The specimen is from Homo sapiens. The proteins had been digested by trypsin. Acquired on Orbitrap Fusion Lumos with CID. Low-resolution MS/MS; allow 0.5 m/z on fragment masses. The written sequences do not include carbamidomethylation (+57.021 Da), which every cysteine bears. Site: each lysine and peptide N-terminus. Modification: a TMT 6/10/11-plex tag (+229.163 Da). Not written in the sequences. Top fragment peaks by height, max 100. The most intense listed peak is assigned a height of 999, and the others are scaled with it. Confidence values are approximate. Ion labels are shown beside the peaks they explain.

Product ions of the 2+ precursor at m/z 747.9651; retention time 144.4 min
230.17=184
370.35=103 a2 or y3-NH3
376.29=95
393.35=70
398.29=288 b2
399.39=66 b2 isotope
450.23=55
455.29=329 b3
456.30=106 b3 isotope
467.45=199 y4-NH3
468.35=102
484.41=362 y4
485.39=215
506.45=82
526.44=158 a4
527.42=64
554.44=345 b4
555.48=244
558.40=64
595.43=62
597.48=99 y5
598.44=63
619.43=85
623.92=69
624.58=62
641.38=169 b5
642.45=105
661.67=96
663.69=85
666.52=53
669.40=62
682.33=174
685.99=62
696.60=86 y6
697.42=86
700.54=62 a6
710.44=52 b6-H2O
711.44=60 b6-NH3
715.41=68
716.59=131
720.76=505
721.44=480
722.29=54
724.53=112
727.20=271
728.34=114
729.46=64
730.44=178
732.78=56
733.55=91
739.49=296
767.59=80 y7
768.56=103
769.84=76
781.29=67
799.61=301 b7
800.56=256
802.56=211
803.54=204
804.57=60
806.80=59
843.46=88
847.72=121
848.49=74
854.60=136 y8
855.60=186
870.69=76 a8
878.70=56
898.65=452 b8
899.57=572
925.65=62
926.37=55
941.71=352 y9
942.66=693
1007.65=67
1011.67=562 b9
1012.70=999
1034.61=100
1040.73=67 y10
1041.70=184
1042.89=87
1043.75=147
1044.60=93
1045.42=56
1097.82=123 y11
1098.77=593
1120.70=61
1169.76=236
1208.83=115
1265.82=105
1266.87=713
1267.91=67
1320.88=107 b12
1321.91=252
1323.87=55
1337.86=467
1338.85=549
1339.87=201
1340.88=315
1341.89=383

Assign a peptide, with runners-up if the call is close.
PAGVSSAVIPVLR [99%]

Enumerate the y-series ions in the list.
y4, y5, y6, y7, y8, y9, y10 and y11.